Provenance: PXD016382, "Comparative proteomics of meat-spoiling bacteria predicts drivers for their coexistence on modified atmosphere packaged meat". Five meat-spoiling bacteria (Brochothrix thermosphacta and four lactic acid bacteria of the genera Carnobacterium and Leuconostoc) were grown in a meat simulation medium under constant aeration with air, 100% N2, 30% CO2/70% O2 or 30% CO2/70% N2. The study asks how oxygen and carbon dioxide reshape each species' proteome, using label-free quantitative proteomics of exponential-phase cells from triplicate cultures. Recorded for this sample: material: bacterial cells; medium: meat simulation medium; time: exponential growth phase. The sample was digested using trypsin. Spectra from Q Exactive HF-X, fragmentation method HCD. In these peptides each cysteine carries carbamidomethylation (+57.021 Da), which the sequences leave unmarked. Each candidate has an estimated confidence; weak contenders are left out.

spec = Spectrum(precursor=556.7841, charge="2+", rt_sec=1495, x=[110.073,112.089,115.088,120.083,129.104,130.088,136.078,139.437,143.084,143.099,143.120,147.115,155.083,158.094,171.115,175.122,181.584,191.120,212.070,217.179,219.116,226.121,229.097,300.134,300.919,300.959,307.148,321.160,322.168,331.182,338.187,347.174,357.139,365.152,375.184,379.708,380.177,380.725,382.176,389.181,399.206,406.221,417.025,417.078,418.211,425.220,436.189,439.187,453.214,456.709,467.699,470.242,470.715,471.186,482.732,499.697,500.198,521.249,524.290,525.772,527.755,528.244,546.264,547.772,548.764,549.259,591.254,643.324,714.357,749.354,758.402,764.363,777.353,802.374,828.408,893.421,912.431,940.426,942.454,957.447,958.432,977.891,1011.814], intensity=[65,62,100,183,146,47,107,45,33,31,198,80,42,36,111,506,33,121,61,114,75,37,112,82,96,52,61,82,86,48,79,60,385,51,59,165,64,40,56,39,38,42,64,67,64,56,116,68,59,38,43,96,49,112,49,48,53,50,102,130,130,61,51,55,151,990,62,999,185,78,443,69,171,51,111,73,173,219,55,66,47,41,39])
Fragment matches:
- 175.122: y1
- 347.174: y3
- 418.211: y4
- 643.324: y6
- 322.168: y6²⁺
- 714.357: y7
- 828.408: y8
- 942.454: y9
- 171.115: b2
- 399.206: b4
- 470.242: b5
- 158.094: y1-NH3
- 382.176: b4-NH3
- 453.214: b5-NH3
- 143.120: a2
- 300.134: int(NNA)
- 112.089: immonium R-NH3
Assignment: GLNNAPQAGDR
Conf.: 99%
Competing matches: n/a
Mods: none; Monoisotopic mass: 1111.5370 Da; Precursor error: +14.9 ppm; Backbone bonds with an ion: 7 of 10; Specificity: one end was not made by the enzyme; Stretches of unproven order: G1-L2, P6-Q7, G9-D10